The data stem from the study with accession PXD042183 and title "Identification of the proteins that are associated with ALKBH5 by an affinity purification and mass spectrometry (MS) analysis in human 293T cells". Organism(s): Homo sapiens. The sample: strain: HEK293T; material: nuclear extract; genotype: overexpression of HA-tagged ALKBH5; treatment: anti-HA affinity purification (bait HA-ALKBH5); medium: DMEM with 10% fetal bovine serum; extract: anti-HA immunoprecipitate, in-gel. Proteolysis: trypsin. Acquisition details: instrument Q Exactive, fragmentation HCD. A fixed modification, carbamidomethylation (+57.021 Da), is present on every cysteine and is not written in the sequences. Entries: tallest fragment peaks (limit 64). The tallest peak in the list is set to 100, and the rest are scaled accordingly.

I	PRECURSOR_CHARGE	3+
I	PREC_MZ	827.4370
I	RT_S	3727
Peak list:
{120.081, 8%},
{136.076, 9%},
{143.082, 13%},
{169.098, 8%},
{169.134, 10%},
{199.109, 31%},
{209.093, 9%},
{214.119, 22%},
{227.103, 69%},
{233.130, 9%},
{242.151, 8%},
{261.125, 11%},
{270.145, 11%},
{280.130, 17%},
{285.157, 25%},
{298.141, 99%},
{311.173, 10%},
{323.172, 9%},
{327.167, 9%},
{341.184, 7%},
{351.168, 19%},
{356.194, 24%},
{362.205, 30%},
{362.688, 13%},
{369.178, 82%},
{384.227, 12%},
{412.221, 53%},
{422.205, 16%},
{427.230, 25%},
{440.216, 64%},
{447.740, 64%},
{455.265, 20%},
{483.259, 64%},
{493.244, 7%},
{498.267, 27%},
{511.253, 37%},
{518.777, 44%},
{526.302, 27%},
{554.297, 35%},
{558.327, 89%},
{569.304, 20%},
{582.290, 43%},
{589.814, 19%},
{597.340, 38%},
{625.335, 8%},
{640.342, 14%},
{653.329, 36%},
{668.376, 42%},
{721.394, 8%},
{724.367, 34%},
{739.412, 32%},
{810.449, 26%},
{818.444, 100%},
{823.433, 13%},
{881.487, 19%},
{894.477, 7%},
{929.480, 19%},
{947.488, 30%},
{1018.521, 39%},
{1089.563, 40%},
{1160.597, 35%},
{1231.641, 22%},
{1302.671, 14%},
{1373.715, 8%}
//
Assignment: [Delta:H(2)C(2)]-EAAAAAAAAVAAAAAAAAAAEPYPVSGAK
Posterior probability: 0.90
Precursor error: +7.4 ppm; Cleavages seen: 21 of 28; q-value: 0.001; Source protein: RNA demethylase ALKBH5 (ALKBH5, Q6P6C2); Order not fixed by the main ion series: E1-A2, P24-V25, S26-K29
Peak annotations:
136.076: Y immonium
143.082: internal AA
199.109: a(2)
209.093: b(2)-H2O
214.119: internal AAA
227.103: b(2)
233.130: internal PY-CO
242.151: internal AAV
261.125: internal PY
270.145: a(3)
280.130: b(3)-H2O
285.157: internal AAAA
298.141: b(3)
341.184: a(4)
351.168: b(4)-H2O
362.205: y(4)
369.178: b(4)
412.221: a(5)
422.205: b(5)-H2O
440.216: b(5)
483.259: a(6)
493.244: b(6)-H2O
511.253: b(6)
554.297: a(7)
558.327: y(6)
582.290: b(7)
625.335: a(8)
653.329: b(8)
721.394: y(7)
724.367: b(9)
818.444: y(8)
823.433: b(10)
894.477: b(11)
929.480: y(9)-H2O
947.488: y(9)
1018.521: y(10)
1089.563: y(11)
1160.597: y(12)
1231.641: y(13)
1302.671: y(14)
1373.715: y(15)